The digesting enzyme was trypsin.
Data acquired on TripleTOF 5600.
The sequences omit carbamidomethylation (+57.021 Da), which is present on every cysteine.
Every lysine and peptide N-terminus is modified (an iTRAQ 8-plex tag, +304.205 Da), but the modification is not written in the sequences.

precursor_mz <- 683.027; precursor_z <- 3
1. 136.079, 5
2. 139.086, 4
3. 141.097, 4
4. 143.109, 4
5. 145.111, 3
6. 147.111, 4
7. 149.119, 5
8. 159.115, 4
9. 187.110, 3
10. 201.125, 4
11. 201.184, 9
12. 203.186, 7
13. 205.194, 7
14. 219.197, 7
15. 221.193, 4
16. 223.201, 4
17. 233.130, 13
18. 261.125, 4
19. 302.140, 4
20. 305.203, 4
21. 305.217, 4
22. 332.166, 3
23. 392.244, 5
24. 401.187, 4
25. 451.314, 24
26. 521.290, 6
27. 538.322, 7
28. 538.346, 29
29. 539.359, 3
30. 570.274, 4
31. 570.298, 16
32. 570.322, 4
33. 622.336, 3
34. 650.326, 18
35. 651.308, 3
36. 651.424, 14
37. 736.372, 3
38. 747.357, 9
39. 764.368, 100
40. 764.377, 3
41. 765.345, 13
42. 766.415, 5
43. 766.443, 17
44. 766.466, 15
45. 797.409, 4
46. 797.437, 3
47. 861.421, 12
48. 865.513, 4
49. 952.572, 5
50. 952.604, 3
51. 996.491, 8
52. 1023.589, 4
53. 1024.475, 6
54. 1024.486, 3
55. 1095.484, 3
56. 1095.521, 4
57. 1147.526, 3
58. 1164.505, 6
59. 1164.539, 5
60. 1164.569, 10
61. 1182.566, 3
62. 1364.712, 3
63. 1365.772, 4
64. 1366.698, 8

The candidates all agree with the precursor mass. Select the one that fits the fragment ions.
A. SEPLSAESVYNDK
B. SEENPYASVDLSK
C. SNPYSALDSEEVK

(B)

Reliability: very strong, 99%
Matched peaks:
| m/z | ion |
|---|---|
| 392.244 | b1 |
| 451.314 | y1 |
| 521.290 | b2 |
| 538.346 | y2 |
| 622.336 | a3 |
| 650.326 | b3 |
| 651.424 | y3 |
| 736.372 | a4 |
| 747.357 | b4-NH3 |
| 764.377 | b4 |
| 766.466 | y4 |
| 861.421 | b5 |
| 865.513 | y5 |
| 952.572 | y6 |
| 996.491 | a6 |
| 1023.589 | y7 |
| 1024.486 | b6 |
| 1095.521 | b7 |
| 1164.539 | b8-H2O |
| 1182.566 | b8 |